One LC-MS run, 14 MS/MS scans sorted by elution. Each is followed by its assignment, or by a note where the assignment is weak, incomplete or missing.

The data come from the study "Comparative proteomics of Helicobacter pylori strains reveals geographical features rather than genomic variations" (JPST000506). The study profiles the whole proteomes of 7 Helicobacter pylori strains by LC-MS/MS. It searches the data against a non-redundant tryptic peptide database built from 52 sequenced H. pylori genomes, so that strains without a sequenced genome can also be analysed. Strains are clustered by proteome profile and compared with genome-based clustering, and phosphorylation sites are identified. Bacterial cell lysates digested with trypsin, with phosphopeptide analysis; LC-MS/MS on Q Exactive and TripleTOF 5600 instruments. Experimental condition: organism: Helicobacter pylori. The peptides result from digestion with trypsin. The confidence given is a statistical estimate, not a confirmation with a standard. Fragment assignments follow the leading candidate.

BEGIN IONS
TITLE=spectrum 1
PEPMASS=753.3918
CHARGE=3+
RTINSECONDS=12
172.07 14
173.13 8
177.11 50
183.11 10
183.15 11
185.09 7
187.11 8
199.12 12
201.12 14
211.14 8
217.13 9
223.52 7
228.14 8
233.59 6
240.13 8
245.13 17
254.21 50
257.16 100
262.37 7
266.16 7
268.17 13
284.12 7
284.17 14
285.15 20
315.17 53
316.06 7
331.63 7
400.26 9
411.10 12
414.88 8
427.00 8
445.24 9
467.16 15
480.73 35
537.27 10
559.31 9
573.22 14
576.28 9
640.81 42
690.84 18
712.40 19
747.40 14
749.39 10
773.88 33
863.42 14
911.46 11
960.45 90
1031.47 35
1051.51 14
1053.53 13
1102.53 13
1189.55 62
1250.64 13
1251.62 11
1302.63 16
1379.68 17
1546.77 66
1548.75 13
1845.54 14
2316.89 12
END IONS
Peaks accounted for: y2+ +HK at 284.17; y8+ at 960.45; y8++ at 480.73; y9+ +A at 1031.47; y10+ +A at 1102.53; y11+ +S at 1189.55; y12+ +I at 1302.63; y14+ +PF at 1546.77; y14++ at 773.88; b1+ +(+57.02)-N at 172.07; b2+ +I at 285.15; b6+ at 712.40; a2+ at 257.16; precursor-H2O+++ at 747.40; int IS-CO at 173.13; int IS-H2O at 183.11; int IP-CO at 183.15; int IS at 201.12; int IP at 211.14; int PF-CO at 217.13; int LN at 228.14; int PF at 245.13; int SLN at 315.17
Ranked matches:
1. (+57.02)-NISLNIPFISAAMDTVTEHK (0.30)
Observed mass: 2257.154 Da

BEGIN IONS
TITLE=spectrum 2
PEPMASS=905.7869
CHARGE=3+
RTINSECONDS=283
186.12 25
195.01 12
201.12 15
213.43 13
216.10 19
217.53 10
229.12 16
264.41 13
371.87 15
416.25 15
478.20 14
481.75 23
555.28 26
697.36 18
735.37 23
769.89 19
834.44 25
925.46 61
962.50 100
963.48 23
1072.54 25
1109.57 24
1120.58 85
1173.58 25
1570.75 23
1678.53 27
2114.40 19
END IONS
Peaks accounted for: b2+ +DI at 229.12; b6+ at 735.37; b7+ +V at 834.44; b8+ +Q at 962.50; b8++ at 481.75; b9+ +F at 1109.57; b9++ at 555.28; b13++ at 769.89; y8-H2O+ at 925.46; a2+ at 201.12; int TN at 216.10
Ranked matches:
1. DIK(+57.02)SSFVQFLTNTFSTGSYQLM(+15.99)K (0.35)
Observed mass: 2714.339 Da

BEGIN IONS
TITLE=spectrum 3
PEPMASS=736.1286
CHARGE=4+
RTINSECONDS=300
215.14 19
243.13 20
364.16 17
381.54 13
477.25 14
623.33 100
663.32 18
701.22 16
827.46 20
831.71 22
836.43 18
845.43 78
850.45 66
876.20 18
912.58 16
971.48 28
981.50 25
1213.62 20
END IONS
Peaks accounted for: y8+ at 971.48; y10+ +LE at 1213.62; y14++ at 845.43; b5+ at 623.33; b7+ +IN at 850.45; b8+ +M at 981.50; y8-H2O++ at 477.25; y14-H2O++ at 836.43; int LE-CO at 215.14; int LE at 243.13; int PEH at 364.16
Ranked matches:
1. (+57.02)-HPFIAINMSAIPEHLLESELFGYQK (0.25)
2. H(+57.02)PFIAINMSAIPEHLLESELFGYQK (0.10)
Positional isomers that this scan does not fully resolve.
Observed mass: 2940.485 Da

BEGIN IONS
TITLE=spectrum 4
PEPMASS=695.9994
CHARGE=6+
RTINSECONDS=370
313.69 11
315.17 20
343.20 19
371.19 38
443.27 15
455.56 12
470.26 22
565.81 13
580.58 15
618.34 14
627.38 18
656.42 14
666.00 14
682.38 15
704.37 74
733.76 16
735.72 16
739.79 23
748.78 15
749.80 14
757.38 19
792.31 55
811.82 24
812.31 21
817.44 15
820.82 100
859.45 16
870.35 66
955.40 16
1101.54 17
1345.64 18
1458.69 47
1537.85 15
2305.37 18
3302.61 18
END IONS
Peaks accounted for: y12++ at 748.78; y13++ +S at 792.31; y14++ +G at 820.82; y15++ +V at 870.35; y15+++ at 580.58; y17++ +GI at 955.40; y12-H2O++ at 739.79; y14-H2O++ at 811.82; y14-NH3++ at 812.31
Ranked matches:
1. GTEIVLDGIEYM(+15.99)VLELEDILGIVGSGSC(+57.02)C(+57.02)HTNSH(+57.02)DHK (0.10)
2. GTEIVLDGIEYM(+15.99)VLELEDILGIVGSGSC(+57.02)C(+57.02)H(+57.02)TNSHDHK (0.10)
3. GTEIVLDGIEYM(+15.99)VLELEDILGIVGSGSC(+57.02)C(+57.02)HTNSHDH(+57.02)K (0.10)
Positional isomers that this scan does not fully resolve.
Observed mass: 4169.953 Da

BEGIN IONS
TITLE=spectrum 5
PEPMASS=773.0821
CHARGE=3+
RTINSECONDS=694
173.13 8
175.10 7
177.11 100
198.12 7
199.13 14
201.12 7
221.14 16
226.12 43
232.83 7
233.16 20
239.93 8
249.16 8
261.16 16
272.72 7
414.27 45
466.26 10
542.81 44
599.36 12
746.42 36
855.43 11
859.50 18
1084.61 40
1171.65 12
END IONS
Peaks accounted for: y4+ at 414.27; y6+ +NA at 599.36; y7+ +F at 746.42; y8+ +I at 859.50; y10+ +PQ at 1084.61; y10++ at 542.81; y11+ +S at 1171.65; b2+ +FL at 261.16; y4-NH3++ at 199.13; a2+ at 233.16; int LS-CO at 173.13; int PQ-CO at 198.12; int LS at 201.12; int PQ at 226.12
Ranked matches:
1. FLIEGFYYLSPQIFNAPGIK (0.85)
Modifications: none
Explained intensity: 65%
Bond coverage: 7 of 19
Observed mass: 2316.224 Da

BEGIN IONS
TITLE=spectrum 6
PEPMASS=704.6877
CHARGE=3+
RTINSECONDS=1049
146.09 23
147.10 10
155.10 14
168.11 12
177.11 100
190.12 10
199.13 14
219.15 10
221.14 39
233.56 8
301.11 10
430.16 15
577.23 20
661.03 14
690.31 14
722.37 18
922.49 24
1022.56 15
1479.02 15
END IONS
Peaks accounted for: y6+ at 722.37; y8+ +SL at 922.49; b2+ +(+57.02)-DQ at 301.11; b3+ +E at 430.16; b4+ +F at 577.23; b5+ +I at 690.31
Ranked matches:
1. (+57.02)-DQEFISNSIVSLGEFIEK (0.40)
Observed mass: 2111.041 Da

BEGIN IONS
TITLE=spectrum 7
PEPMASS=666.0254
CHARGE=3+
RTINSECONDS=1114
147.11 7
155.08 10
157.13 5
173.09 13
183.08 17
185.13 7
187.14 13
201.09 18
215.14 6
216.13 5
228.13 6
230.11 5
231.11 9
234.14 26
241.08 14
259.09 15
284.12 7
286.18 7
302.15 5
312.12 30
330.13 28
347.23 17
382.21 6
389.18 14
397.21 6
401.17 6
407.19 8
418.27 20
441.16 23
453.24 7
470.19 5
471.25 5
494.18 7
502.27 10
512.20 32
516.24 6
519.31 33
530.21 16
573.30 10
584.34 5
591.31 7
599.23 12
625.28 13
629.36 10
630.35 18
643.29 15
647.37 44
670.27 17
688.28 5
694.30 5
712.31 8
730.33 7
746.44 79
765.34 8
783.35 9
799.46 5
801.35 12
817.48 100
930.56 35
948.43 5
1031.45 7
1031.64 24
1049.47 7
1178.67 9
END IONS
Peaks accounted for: y1+ +K at 147.11; y2+ +S at 234.14; y3+ +L at 347.23; y4+ +A at 418.27; y5+ +T at 519.31; b2+ +EA at 201.09; b3+ +E at 330.13; b5+ +EA at 530.21; b6+ +I at 643.29; b7+ +S at 730.33; b8+ +A at 801.35; b9+ +F at 948.43; b10+ +T at 1049.47; y2-H2O+ at 216.13; y6-H2O+ at 630.35; b2-H2O+ at 183.08; b3-H2O+ at 312.12; b4-H2O+ at 441.16; b5-H2O+ at 512.20; b6-H2O+ at 625.28; b7-H2O+ at 712.31; b8-H2O+ at 783.35; a2+ at 173.09; int TLA at 286.18; int AEEA at 401.17; int SAFT at 407.19
Ranked matches:
1. EAEEAISAFTLAIETALSK at M+2 (0.90)
Modifications: none
Explained intensity: 42%
Bond coverage: 13 of 18
Taxon: Helicobacter pylori
Observed mass: 1995.054 Da (M+2 peak)

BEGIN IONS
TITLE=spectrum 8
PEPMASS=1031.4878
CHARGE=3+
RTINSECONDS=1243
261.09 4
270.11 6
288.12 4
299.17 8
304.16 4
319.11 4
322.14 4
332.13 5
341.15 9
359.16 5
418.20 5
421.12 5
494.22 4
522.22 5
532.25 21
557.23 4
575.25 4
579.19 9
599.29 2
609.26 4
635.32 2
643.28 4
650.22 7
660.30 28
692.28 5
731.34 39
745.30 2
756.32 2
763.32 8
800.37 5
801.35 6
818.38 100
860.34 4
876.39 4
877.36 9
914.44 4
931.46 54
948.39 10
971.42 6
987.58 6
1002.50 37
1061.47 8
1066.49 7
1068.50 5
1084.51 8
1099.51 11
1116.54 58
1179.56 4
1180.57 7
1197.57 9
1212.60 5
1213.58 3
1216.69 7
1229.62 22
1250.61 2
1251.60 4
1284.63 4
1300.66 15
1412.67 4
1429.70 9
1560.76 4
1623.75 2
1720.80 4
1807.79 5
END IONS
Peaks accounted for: y2+ +ER at 304.16; y3+ +N at 418.20; y4+ +N at 532.25; y5+ +Q at 660.30; y6+ +A at 731.34; y7+ +S at 818.38; y8+ +L at 931.46; y9+ +A at 1002.50; y10+ +N at 1116.54; y11+ +L at 1229.62; y12+ +A at 1300.66; y13+ +E at 1429.70; b3+ +AES at 288.12; b4+ +A at 359.16; b5+ +Y at 522.22; b6+ +S at 609.26; b7+ +F at 756.32; b9+ +NT at 971.42; b10+ +L at 1084.51; b11+ +I at 1197.57; y5-NH3+ at 643.28; y5-NH3++ at 322.14; y7-H2O+ at 800.37; y7-NH3+ at 801.35; y8-NH3+ at 914.44; y10-NH3+ at 1099.51; y11-NH3+ at 1212.60; y13-NH3+ at 1412.67; b3-H2O+ at 270.11; b4-H2O+ at 341.15; b10-H2O+ at 1066.49; b11-H2O+ at 1179.56; b11-NH3+ at 1180.57; b12-H2O+ at 1250.61; b12-NH3+ at 1251.60; a5+ at 494.22; int ALN at 299.17; int ASC(+57.02) at 319.11
Ranked matches:
1. AESAYSFNTLIASC(+57.02)M(+15.99)EALNALSAQNNER at M+1 (0.90)
Modifications: carbamidomethylation on C14 and oxidation on M15
Explained intensity: 80%
Bond coverage: 20 of 27
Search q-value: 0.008
Taxon: Helicobacter pylori
Observed mass: 3091.442 Da (M+1 peak)

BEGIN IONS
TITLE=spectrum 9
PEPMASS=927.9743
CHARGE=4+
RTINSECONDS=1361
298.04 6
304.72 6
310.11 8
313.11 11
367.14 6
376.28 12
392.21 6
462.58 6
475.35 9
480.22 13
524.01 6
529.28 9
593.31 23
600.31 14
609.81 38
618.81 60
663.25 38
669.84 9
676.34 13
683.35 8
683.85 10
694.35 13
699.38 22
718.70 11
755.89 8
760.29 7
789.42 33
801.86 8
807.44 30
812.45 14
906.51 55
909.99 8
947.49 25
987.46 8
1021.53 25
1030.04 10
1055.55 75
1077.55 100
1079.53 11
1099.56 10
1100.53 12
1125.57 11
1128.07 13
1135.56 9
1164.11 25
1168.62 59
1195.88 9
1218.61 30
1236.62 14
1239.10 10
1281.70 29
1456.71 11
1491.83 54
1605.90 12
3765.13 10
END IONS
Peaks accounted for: y4+ at 392.21; y5+ +H at 529.28; y6+ +A at 600.31; y7+ +V at 699.38; y8+ +I at 812.45; y11+ +GAD at 1055.55; y12+ +L at 1168.62; y13+ +L at 1281.70; y15+ +PL at 1491.83; y16+ +N at 1605.90; y18++ +C(+57.02)Q at 947.49; y20++ +PY at 1077.55; y20+++ at 718.70; y21++ +T at 1128.07; b2+ +DH(+57.02) at 310.11; b3+ +G at 367.14; b4+ +L at 480.22; b5+ +L at 593.31; b6+ +T at 694.35; b7+ +I at 807.44; b8+ +V at 906.51; b9+ +D at 1021.53; b10+ +N at 1135.56; b11+ +T at 1236.62; b11++ at 618.81; b6-H2O+ at 676.34; b7-H2O+ at 789.42; b11-H2O+ at 1218.61; b11-H2O++ at 609.81; b12-H2O++ at 683.35; b12-NH3++ at 683.85; b19-H2O++ at 1100.53; int PYC(+57.02)QN at 663.25
Ranked matches:
1. DH(+57.02)GLLTIVDNTFATPYC(+57.02)QNPLLLGADIVAHSGTK (0.50)
2. (+57.02)-DHGLLTIVDNTFATPYC(+57.02)QNPLLLGADIVAHSGTK (0.10)
3. D(+57.02)HGLLTIVDNTFATPYC(+57.02)QNPLLLGADIVAHSGTK (0.10)
Positional isomers that this scan does not fully resolve.
Observed mass: 3707.868 Da

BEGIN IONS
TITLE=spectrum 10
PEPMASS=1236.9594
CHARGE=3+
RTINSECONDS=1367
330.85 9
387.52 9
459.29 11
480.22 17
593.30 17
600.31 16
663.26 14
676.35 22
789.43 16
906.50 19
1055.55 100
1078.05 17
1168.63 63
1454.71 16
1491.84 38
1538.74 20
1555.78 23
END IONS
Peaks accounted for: y6+ at 600.31; y11+ at 1055.55; y12+ +L at 1168.63; y15+ +PLL at 1491.84; b4+ at 480.22; b5+ +L at 593.30; b8+ +TIV at 906.50; b13+ at 1454.71; b14+ +T at 1555.78; b6-H2O+ at 676.35; b7-H2O+ at 789.43; b14-NH3+ at 1538.74
Ranked matches:
1. (+57.02)-DHGLLTIVDNTFATPYC(+57.02)QNPLLLGADIVAHSGTK (0.20)
2. DH(+57.02)GLLTIVDNTFATPYC(+57.02)QNPLLLGADIVAHSGTK (0.15)
Positional isomers that this scan does not fully resolve.
Observed mass: 3707.856 Da

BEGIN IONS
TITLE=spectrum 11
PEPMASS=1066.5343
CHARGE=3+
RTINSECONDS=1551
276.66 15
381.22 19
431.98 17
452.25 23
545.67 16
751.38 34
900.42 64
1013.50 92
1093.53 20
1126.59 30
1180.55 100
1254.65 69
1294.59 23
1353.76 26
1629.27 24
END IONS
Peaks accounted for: y3+ +SFK at 381.22; y4+ +A at 452.25; y7+ +GNQ at 751.38; y10+ +DNL at 1093.53; y11+ +S at 1180.55; b8+ at 900.42; b9+ +L at 1013.50; b10+ +L at 1126.59; b11+ +Q at 1254.65
Ranked matches:
1. AHSNVYDLLLQVM(+15.99)DNATLSDNLGNQASFK at M+3 (0.85)
2. AHSNVYDLLLQVM(+15.99)DN(+0.98)ATLSDNLGNQASFK at M+2 (0.05)
The 1 Da shift has two readings: isotope or deamidation.
Modifications: oxidation on M13
Explained intensity: 79%
Bond coverage: 9 of 28
Observed mass: 3196.581 Da (M+3 peak)

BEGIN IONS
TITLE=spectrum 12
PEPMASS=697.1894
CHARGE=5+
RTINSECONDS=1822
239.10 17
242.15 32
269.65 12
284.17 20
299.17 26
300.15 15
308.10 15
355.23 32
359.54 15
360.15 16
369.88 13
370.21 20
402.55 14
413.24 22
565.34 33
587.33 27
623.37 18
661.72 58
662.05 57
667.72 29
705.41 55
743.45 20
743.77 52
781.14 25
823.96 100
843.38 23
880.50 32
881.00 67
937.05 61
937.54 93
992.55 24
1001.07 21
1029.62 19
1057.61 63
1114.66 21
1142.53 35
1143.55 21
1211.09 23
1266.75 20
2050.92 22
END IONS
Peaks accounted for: y2+ +HK at 284.17; y5+ +PAI at 565.34; y11+ at 1266.75; y14++ +NEH at 823.96; y15++ +I at 880.50; y15+++ at 587.33; y16++ +L at 937.05; y17++ +Q at 1001.07; y17+++ at 667.72; y18++ +I at 1057.61; y18+++ at 705.41; b3+ +GIQ at 299.17; b4+ +A at 370.21; b8+ at 843.38; b11+ +LGE at 1142.53; y17-NH3++ at 992.55; int IQ at 242.15; int LGE at 300.15; int IIQ at 355.23; int LGEL at 413.24; y15++ 13C at 881.00; y16++ 13C at 937.54
Ranked matches:
1. GIQAQETDLGELIIQLINEHPVH(+57.02)IVVPAIHK (0.30)
2. GIQAQETDLGELIIQLINEH(+57.02)PVHIVVPAIHK (0.05)
Positional isomers that this scan does not fully resolve.
Observed mass: 3480.911 Da

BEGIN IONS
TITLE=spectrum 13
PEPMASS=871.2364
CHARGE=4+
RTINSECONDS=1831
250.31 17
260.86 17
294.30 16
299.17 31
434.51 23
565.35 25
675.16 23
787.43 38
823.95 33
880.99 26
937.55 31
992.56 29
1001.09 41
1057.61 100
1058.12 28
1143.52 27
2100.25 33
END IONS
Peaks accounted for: y5+ at 565.35; y14++ at 823.95; y18++ at 1057.61; b3+ +GIQ at 299.17; y17-NH3++ at 992.56
Ranked matches:
1. GIQAQETDLGELIIQLINEHPVH(+57.02)IVVPAIHK (0.20)
2. GIQAQETDLGELIIQLINEH(+57.02)PVHIVVPAIHK (0.15)
Positional isomers that this scan does not fully resolve.
Observed mass: 3480.916 Da

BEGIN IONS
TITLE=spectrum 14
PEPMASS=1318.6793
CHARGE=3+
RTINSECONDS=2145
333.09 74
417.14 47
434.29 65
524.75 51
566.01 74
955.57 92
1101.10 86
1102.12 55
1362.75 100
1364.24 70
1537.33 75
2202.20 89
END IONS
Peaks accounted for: y9+ at 955.57; y21++ at 1101.10; y26++ at 1362.75; b3+ +GC(+57.02)D at 333.09
Ranked matches:
1. GC(+57.02)DYATDVLSFPLEAIPHTPLGSVVINMPLAQTNALK at M+1 (0.60)
Observed mass: 3953.016 Da (M+1 peak)